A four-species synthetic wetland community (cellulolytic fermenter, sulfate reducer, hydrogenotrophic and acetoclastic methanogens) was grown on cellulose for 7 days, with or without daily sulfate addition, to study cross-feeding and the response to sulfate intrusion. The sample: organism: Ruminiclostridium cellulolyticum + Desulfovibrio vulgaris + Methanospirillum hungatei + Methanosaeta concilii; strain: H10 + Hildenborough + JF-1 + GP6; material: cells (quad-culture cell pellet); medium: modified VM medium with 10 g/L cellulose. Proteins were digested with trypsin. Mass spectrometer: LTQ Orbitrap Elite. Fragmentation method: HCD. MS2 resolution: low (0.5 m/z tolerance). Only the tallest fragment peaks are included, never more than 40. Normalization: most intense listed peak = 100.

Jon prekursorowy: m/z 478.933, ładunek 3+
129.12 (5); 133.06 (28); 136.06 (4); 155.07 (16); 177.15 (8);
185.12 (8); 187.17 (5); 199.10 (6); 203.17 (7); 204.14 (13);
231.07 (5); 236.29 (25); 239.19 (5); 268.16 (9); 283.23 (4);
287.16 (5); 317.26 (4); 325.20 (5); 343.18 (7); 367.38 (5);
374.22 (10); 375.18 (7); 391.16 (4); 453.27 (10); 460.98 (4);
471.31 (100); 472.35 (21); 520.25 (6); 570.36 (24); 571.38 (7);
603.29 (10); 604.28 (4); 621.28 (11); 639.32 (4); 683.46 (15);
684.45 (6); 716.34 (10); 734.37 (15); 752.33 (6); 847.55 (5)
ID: TEGSYTLLVPGIGK (very high)
Elemental formula: C65H107N15O21 | Calculated monoisotopic mass: 1433.7766 Da | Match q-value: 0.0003 | Neutral mass: 1433.777 Da
Marked peaks: 204.14 y_2, 317.26 y_3, 374.22 y_4, 471.31 y_5, 236.29 y_5++, 570.36 y_6, 683.46 y_7, 603.29 y_12++, 231.07 b_2, 375.18 b_4, 639.32 b_6, 752.33 b_7, 129.12 y_1-H2O, 453.27 y_5-H2O, 520.25 b_5-H2O, 621.28 b_6-H2O, 734.37 b_7-H2O, 203.17 a_2, 136.06 imm Y, 472.35 y_5 isotope, 571.38 y_6 isotope, 684.45 y_7 isotope